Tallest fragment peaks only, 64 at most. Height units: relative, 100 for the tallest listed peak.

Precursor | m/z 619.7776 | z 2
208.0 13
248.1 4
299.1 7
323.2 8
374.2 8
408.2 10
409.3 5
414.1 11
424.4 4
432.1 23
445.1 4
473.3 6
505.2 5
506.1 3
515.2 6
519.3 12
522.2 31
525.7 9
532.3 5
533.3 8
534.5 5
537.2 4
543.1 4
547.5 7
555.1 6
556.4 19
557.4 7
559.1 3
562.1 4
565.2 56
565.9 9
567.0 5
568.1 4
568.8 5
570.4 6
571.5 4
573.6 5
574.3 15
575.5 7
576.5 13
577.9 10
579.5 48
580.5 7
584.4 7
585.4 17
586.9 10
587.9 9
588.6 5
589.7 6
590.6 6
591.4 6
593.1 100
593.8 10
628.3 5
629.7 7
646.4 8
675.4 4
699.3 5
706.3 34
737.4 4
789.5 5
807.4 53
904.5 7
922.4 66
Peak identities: 248.1: y_2 +TK, 408.2: y_3 +C[+57.0215], 522.2: y_4 +N, 593.1: y_5 +A, 706.3: y_6 +L, 807.4: y_7 +T, 922.4: y_8 +D, 525.7: y_9 2+ +K, 432.1: b_3 +[+27.9949]-C[+57.0215]KD, 533.3: b_4 +T, 646.4: b_5 +L, 904.5: y_8-H2O, 299.1: b_2-H2O, 414.1: b_3-H2O, 515.2: b_4-H2O, 628.3: b_5-H2O, 699.3: b_6-H2O
Proposed peptides: {"[+27.9949]-C[+57.0215]KDTLANC[+57.0215]TK": "75%", "C[+57.0215]K[+27.9949]DTLANC[+57.0215]TK": "15%"}
Measured neutral mass: 1237.541 Da

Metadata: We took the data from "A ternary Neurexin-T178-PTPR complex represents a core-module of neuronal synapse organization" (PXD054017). The study covers Mus musculus and Rattus norvegicus. Conditions of this sample: material: brain membrane fraction; genotype: NRX3 knockout; treatment: affinity purification with anti-NRX3; method: Orbitrap Elite, CID top10. The sample was digested using trypsin. For these spectra the fragmentation method was CID. Fragment tolerance: 0.5 m/z.